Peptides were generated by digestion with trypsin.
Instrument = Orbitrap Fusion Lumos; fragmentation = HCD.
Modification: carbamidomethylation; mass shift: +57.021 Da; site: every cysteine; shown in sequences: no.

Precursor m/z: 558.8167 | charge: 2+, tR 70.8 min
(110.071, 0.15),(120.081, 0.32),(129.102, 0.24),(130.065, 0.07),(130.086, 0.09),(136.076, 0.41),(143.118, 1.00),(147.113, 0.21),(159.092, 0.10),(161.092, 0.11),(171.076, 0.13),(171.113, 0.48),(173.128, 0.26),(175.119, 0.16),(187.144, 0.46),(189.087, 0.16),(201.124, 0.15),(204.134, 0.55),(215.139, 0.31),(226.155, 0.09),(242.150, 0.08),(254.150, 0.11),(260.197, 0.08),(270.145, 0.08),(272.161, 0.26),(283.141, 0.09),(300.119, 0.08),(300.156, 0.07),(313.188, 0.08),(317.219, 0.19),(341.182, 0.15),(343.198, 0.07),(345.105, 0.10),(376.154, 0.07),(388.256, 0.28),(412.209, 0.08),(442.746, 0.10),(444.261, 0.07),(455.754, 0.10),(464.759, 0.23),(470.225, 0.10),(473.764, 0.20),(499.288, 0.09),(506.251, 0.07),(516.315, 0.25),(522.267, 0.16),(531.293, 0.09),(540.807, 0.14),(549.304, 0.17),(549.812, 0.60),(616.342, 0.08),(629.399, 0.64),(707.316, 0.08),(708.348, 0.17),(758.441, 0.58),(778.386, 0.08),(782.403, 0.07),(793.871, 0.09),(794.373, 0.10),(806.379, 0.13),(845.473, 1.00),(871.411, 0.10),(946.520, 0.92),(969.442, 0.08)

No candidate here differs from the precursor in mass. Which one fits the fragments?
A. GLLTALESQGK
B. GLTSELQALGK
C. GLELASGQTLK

Best fit: B
b and y ions matched in the spectrum: 5 for A, 12 for B and 6 for C.

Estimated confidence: very strong
Fragment matches: a2 = 143.118, y8 = 845.473, y9 = 946.520, y6 = 629.399, precursor-H2O++ = 549.812, y7 = 758.441, y2 = 204.134, b2 = 171.113, internal LT-CO = 187.144, internal LT = 215.139, y4 = 388.256, b3 = 272.161, y5 = 516.315, y1-H2O = 129.102, y9-H2O++ = 464.759, y1 = 147.113, y9++ = 473.764, y3 = 317.219, internal TS = 189.087, b4-H2O = 341.182, internal TS-H2O = 171.076, b3-H2O = 254.150, internal TS-CO = 161.092, b5-H2O = 470.225, y1-NH3 = 130.086, y5-NH3 = 499.288, internal LQA = 313.188, internal LQ = 242.150, b8-H2O = 782.403